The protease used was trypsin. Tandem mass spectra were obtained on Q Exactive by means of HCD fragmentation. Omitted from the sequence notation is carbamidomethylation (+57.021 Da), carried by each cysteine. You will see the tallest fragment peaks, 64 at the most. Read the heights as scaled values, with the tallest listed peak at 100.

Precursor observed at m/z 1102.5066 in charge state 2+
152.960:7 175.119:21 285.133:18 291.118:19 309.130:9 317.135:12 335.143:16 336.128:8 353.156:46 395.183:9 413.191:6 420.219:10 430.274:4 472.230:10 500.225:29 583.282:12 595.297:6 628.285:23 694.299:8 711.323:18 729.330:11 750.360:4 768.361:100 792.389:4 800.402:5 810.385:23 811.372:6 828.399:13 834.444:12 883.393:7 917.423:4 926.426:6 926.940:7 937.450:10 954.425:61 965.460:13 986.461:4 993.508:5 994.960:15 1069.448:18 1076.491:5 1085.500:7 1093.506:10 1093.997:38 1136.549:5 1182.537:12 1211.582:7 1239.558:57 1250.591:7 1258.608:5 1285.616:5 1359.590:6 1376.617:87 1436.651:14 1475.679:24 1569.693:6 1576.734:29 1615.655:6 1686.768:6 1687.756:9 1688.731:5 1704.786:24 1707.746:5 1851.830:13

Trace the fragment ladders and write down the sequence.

With a charge of 2+, the precursor at m/z 1102.5066 amounts to 2202.999 Da as a neutral molecule.

For the y series, read from the C-terminus and start from water plus a proton (19.018):
y1 175.119: +156.101 = R
y ion 420.219: +245.100 = perhaps M + N (order unknown)
y ion 583.282: +163.063 = Y
y ion 768.361: +185.079 = perhaps A + N, or G + Q (order unknown)
y ion 883.393: +115.032 = D
y ion 954.425: +71.032 = A
y ion 1069.448: +115.023 = D
y ion 1182.537: +113.089 = L/I
y ion 1239.558: +57.021 = G
y ion 1376.617: +137.059 = H
y ion 1475.679: +99.062 = V
y ion 1576.734: +101.055 = T
y ion 1704.786: +128.052 = Q
From the last y ion to the intact peptide (MH+): 499.22 = a gap that this step does not resolve

The b ions, taken from the N-terminus, build up from a proton (1.007):
b ion 353.156: +352.149 = a gap that this step does not resolve
b ion 500.225: +147.069 = F
b ion 628.285: +128.060 = Q
b ion 729.330: +101.045 = T
b ion 828.399: +99.069 = V
b ion 965.460: +137.061 = H
b ion 1250.591: +285.131 = perhaps E + R, or V + W (order unknown)
b ion 1436.651: +186.060 = perhaps W, or A + D, or E + G (order unknown)

Partial sequence: <gap 352.149>FQTVHGLDAD<gap 185.079>Y<gap 245.100>R. I and L are not distinguished.

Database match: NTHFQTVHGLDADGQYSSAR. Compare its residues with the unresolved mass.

NTH weighs 352.150, for the gap of 352.149.
GQ weighs 185.080, for the gap of 185.079.
SSA weighs 245.101, for the gap of 245.100.
The peptide's calculated mass is 2203.004 Da.

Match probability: 99%
Explained peaks:
mz,ion
175.119,y1
285.133,int HF
335.143,b3-H2O
336.128,b3-NH3
353.156,b3
413.191,int HFQ
420.219,y4
472.230,a4
500.225,b4
583.282,y5
628.285,b5
711.323,b6-H2O
729.330,b6
768.361,y7
800.402,a7
810.385,b7-H2O
811.372,b15++
828.399,b7
883.393,y8
917.423,y17-H2O++
926.426,y17++
954.425,y9
965.460,b8
994.960,y18++
1069.448,y10
1093.506,p-H2O++
1093.997,p-NH3++
1182.537,y11
1239.558,y12
1250.591,b11
1359.590,y13-NH3
1376.617,y13
1436.651,b13
1475.679,y14
1576.734,y15
1686.768,y16-H2O
1687.756,y16-NH3
1704.786,y16